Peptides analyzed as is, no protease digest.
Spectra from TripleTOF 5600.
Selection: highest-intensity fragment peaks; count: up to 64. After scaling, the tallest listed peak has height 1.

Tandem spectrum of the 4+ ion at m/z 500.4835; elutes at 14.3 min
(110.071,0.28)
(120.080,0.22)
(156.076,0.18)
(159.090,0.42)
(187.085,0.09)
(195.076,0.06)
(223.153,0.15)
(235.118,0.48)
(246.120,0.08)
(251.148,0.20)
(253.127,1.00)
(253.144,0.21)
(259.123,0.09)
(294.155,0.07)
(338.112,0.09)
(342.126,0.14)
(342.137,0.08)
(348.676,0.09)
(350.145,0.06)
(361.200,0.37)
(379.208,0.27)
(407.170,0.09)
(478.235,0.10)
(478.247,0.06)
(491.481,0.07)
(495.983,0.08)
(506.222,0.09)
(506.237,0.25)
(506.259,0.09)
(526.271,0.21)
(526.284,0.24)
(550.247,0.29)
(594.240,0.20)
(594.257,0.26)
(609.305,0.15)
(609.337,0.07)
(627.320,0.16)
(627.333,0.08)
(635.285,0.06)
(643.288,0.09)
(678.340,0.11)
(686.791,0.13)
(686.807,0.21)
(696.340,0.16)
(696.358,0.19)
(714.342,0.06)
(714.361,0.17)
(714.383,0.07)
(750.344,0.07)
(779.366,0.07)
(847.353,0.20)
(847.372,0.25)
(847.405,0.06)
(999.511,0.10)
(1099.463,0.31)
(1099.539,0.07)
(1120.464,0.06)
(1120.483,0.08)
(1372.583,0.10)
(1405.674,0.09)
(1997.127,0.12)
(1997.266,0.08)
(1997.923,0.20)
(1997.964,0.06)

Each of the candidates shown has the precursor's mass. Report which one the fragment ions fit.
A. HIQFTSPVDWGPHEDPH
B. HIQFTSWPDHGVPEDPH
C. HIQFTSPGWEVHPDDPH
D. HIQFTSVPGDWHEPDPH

HIQFTSWPDHGVPEDPH, candidate B.

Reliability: 99%
Fragment annotation: 110.071 [Imm-H]; 120.080 [Imm-F]; 156.076 [y1+]; 159.090 [Imm-W]; 223.153 [a2+]; 235.118 [y2-H2O+]; 251.148 [b2+]; 253.127 [y2+]; 294.155 [int. HGV]; 342.126 [int. PED]; 348.676 [b6-H2O++]; 350.145 [y3-H2O+]; 361.200 [b3-H2O+]; 379.208 [b3+]; 495.983 [p-H2O++++]; 506.237 [int. PDHGV]; 526.271 [b4+]; 550.247 [y10++]; 594.257 [y5+]; 609.305 [b5-H2O+]; 627.320 [b5+]; 643.288 [y11++]; 686.807 [y12++]; 696.340 [b6-H2O+]; 714.361 [b6+]; 750.344 [y7+]; 1099.463 [y10+]; 1372.583 [y12+]; 1405.674 [b12+]